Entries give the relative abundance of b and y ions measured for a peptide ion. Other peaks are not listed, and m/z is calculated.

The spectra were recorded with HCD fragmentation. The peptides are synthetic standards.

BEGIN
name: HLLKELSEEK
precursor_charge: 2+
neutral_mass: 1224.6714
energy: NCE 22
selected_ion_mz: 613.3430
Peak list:
- m/z 147.11 y 12 ann y1
- m/z 251.15 y 78 ann b2
- m/z 276.16 y 32 ann y2
- m/z 364.23 y 17 ann b3
- m/z 475.77 y 7 ann b8²⁺
- m/z 540.29 y 13 ann b9²⁺
- m/z 544.81 y 27 ann y9²⁺
- m/z 605.31 y 18 ann y5
- m/z 734.36 y 16 ann y6
- m/z 862.45 y 33 ann y7
- m/z 950.53 y 29 ann b8
- m/z 975.54 y 100 ann y8
- m/z 1079.57 y 15 ann b9
- m/z 1088.62 y 24 ann y9
END

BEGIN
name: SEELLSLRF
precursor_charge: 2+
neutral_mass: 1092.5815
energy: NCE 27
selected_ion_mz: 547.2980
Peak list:
- m/z 166.09 y 58 ann y1
- m/z 217.08 y 95 ann b2
- m/z 346.12 y 73 ann b3
- m/z 435.27 y 17 ann y3
- m/z 459.21 y 31 ann b4
- m/z 522.30 y 90 ann y4
- m/z 635.39 y 94 ann y5
- m/z 748.47 y 51 ann y6
- m/z 877.51 y 100 ann y7
- m/z 928.51 y 12 ann b8
END

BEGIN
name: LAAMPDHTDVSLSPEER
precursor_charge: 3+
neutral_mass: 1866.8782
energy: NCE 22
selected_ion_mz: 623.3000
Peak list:
- m/z 175.12 y 2 ann y1
- m/z 185.13 y 37 ann b2
- m/z 256.17 y 21 ann b3
- m/z 265.63 y 6 ann y4²⁺
- m/z 304.16 y 2 ann y2
- m/z 309.15 y 6 ann y5²⁺
- m/z 365.69 y 2 ann y6²⁺
- m/z 387.21 y 7 ann b4
- m/z 409.21 y 2 ann y7²⁺
- m/z 476.71 y 3 ann b9²⁺
- m/z 526.25 y 4 ann b10²⁺
- m/z 530.26 y 24 ann y4
- m/z 569.76 y 5 ann b11²⁺
- m/z 617.29 y 54 ann y5
- m/z 626.31 y 4 ann b12²⁺
- m/z 635.31 y 3 ann y11²⁺
- m/z 669.82 y 7 ann b13²⁺
- m/z 730.37 y 8 ann y6
- m/z 741.35 y 73 ann y13²⁺
- m/z 806.87 y 22 ann y14²⁺
- m/z 817.41 y 10 ann y7
- m/z 842.39 y 100 ann y15²⁺
- m/z 877.90 y 28 ann y16²⁺
- m/z 916.47 y 2 ann y8
- m/z 952.42 y 4 ann b9
- m/z 1031.50 y 2 ann y9
- m/z 1051.49 y 4 ann b10
- m/z 1138.52 y 4 ann b11
- m/z 1251.60 y 2 ann b12
END

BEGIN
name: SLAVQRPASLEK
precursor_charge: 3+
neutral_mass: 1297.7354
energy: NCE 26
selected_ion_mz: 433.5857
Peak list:
- m/z 147.11 y 5 ann y1
- m/z 201.12 y 11 ann b2
- m/z 272.16 y 3 ann b3
- m/z 276.16 y 2 ann y2
- m/z 464.76 y 8 ann y8²⁺
- m/z 514.30 y 17 ann y9²⁺
- m/z 549.82 y 100 ann y10²⁺
- m/z 606.36 y 3 ann y11²⁺
- m/z 644.36 y 2 ann y6
- m/z 823.48 y 4 ann b8
- m/z 928.52 y 2 ann y8
END

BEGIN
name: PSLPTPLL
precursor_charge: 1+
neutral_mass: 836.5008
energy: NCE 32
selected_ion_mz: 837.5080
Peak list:
- m/z 185.09 y 9 ann b2
- m/z 245.19 y 4 ann y2
- m/z 298.18 y 19 ann b3
- m/z 342.24 y 100 ann y3
- m/z 395.23 y 5 ann b4
- m/z 443.29 y 7 ann y4
- m/z 496.28 y 12 ann b5
- m/z 540.34 y 39 ann y5
- m/z 653.42 y 8 ann y6
- m/z 706.41 y 7 ann b7
END